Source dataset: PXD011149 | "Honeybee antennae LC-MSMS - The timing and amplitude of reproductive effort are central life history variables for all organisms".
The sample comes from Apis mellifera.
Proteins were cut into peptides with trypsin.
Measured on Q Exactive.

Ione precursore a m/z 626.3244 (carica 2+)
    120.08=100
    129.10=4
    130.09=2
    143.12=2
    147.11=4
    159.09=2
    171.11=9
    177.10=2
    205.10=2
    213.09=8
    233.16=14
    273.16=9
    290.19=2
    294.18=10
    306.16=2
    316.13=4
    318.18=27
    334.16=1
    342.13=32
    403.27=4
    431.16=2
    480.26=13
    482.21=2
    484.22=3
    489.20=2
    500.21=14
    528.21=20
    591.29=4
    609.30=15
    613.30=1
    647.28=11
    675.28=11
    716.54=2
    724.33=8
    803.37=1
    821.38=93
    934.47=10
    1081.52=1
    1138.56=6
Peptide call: LGFIPDEWFK
Match probability: 0.99
Molecular formula: C63H86N12O15; Theoretical neutral mass: 1250.6336 Da; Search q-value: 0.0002; Measured neutral mass: 1250.634 Da; Order taken from the database: none
Explained peaks: 120.08 is imm F | 129.10 is y1-H2O | 130.09 is y1-NH3 | 143.12 is a2 | 147.11 is y1 | 159.09 is imm W | 171.11 is b2 | 177.10 is int(GF-CO) | 205.10 is int(GF) | 213.09 is int(PD) | 290.19 is a3 | 294.18 is y2 | 306.16 is int(WF-CO) | 316.13 is int(EW) | 318.18 is b3 | 334.16 is int(WF) | 342.13 is int(PDE) | 431.16 is int(DEW) | 480.26 is y3 | 528.21 is int(PDEW) | 591.29 is y4-H2O | 609.30 is y4 | 675.28 is int(PDEWF) | 724.33 is y5 | 803.37 is y6-H2O | 821.38 is y6 | 934.47 is y7 | 1138.56 is y9